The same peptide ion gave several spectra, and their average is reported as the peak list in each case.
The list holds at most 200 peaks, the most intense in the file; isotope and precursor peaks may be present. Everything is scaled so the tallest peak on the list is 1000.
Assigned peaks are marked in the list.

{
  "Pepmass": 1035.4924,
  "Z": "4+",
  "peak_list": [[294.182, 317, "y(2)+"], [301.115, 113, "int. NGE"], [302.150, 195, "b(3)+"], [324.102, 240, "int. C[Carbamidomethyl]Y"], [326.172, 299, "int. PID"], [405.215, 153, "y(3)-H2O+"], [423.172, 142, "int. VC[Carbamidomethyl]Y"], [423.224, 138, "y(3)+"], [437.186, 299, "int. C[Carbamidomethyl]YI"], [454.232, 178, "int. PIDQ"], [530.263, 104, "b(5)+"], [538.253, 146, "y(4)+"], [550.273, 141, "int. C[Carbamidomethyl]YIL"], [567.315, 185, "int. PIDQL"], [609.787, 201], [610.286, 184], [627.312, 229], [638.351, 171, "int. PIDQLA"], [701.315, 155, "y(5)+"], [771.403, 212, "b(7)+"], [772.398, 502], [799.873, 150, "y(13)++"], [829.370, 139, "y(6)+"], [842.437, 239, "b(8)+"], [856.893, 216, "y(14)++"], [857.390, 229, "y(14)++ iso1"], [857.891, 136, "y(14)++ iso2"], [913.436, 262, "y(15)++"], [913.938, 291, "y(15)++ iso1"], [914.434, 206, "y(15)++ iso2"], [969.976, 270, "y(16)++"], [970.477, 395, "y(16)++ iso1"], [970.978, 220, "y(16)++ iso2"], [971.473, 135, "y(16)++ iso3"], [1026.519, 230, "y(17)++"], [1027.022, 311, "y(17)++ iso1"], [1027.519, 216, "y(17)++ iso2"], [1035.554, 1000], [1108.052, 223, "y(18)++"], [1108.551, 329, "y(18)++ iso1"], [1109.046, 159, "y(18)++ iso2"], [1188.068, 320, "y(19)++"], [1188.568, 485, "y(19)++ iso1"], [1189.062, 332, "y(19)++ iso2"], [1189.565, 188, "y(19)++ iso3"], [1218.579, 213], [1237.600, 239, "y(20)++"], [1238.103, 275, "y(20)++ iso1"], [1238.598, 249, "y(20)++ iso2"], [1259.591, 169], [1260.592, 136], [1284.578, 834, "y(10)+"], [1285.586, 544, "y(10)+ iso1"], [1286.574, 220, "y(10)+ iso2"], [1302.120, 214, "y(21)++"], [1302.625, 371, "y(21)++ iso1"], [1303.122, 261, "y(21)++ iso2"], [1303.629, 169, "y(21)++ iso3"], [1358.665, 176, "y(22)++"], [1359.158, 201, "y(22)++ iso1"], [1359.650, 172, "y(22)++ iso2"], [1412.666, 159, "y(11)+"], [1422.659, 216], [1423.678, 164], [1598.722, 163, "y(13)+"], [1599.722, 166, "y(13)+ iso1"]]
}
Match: GFPIDQLATDSN[Deamidated]YLEVC[Carbamidomethyl]YILLNGEKPTQEQYDEFK, firm, 99%
Modifications: deamidation on N12 and carbamidomethylation on C17; Chemical formula: C186H276N42O63S; Monoisotopic mass: 4137.9405 Da; Protein match: Citrate synthase (gltA, P0ABH7); Taxon: Escherichia coli; Residues whose order the peaks leave open: G1-P3, I4-D5, Q6-L7, T9-Y13, G23-E24, P26-E29, F34-K35

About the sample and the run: The sample originates from Escherichia coli. The method of fragmentation was HCD.